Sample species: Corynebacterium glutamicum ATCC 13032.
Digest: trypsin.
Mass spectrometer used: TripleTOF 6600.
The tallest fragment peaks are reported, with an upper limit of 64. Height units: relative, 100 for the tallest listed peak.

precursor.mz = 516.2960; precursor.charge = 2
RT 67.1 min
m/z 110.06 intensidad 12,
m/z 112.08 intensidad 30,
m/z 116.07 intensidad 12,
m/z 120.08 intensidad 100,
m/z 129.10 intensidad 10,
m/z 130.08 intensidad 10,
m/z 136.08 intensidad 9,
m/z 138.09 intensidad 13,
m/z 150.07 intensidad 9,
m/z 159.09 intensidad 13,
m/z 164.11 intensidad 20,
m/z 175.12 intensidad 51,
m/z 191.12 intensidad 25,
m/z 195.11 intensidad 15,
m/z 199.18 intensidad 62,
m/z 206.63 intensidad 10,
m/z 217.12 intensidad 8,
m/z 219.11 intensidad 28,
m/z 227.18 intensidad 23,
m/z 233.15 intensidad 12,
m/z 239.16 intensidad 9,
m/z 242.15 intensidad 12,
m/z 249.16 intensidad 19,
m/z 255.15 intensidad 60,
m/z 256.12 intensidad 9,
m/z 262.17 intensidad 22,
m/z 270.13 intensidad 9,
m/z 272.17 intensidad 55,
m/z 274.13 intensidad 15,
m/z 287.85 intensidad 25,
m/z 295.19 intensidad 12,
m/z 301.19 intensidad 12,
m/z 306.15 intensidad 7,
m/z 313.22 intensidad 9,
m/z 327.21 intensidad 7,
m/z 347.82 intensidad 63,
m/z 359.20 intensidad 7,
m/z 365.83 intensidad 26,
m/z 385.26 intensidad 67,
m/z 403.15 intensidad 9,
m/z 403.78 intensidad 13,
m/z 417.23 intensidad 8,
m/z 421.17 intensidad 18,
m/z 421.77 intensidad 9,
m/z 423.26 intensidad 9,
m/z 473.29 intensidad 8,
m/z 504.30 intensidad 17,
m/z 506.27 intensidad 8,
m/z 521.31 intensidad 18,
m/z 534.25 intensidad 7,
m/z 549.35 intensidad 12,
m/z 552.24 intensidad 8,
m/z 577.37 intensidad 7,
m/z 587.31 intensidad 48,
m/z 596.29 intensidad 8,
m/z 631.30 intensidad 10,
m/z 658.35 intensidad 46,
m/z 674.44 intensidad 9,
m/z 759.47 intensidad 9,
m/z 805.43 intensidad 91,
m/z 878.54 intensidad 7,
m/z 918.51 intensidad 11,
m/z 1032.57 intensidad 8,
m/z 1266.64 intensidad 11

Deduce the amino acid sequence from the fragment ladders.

Precursor at m/z 516.2960 and 2+, hence neutral mass 1030.577 Da.

y series read C-terminus first; origin at water plus a proton (19.018):
y1 175.12: +156.10 = R
y2 272.17: +97.05 = P
y3 385.26: +113.09 = L/I
y5 587.31: +202.05 = maybe D + S; order not shown
y6 658.35: +71.04 = A
y7 805.43: +147.08 = F
y8 918.51: +113.08 = L/I
Beyond the last y ion, up to the whole peptide (MH+): 113.07 = L/I

Combined: LLFA<gap 202.05>LPR. These steps give only the mass of each gap. Leu and Ile weigh the same, so both are written L.

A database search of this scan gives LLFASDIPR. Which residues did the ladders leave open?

The gap of 202.05 is SD, calculated 202.059.
Peptide mass: 1030.581 Da (calculated).

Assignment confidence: confident, 99%
Fragment assignments: [(120.08, "immonium F"), (175.12, "y1"), (199.18, "a2"), (219.11, "int FA"), (227.18, "b2"), (255.15, "y2-NH3"), (272.17, "y2"), (385.26, "y3"), (587.31, "y5"), (658.35, "y6"), (805.43, "y7"), (918.51, "y8")]